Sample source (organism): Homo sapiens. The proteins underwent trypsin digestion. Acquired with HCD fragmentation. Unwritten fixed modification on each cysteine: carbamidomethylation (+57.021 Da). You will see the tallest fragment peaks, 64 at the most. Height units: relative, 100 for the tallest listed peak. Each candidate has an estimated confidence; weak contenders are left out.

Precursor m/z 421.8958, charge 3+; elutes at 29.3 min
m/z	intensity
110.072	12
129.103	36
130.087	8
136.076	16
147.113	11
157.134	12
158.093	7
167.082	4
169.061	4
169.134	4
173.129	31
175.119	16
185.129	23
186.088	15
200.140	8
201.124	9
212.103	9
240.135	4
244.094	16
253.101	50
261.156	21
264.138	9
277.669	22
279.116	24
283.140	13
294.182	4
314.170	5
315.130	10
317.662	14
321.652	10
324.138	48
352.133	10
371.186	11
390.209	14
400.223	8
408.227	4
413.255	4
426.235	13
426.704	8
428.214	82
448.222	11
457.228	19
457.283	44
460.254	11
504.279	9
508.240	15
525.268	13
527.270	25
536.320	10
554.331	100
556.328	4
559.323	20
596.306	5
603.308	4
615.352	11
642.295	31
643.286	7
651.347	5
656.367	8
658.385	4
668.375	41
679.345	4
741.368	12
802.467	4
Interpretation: IAENPANPPVGGK
Conf.: 99%
PTMs: none
Elemental formula: C55H90N16O18
Calculated monoisotopic mass: 1262.6619 Da
Error: +2.9 ppm
Matched intensity: 46%
Neutral mass: 1262.666 Da
Residues the ladder does not order: I1-A2, P9-V10
Fragment ions: 554.331 -> y6, 428.214 -> b4, 457.283 -> y5, 668.375 -> y7, 129.103 -> y1-H2O, 185.129 -> b2, 277.669 -> y6(2+), 261.156 -> y3, 508.240 -> b5-NH3, 525.268 -> b5, 283.140 -> int. NPA, 157.134 -> a2, 147.113 -> y1, 315.130 -> int. AEN, 130.087 -> y1-NH3, 400.223 -> a4, 314.170 -> b3, 596.306 -> b6, 651.347 -> y7-NH3, 294.182 -> int. PPV, 408.227 -> int. NPPV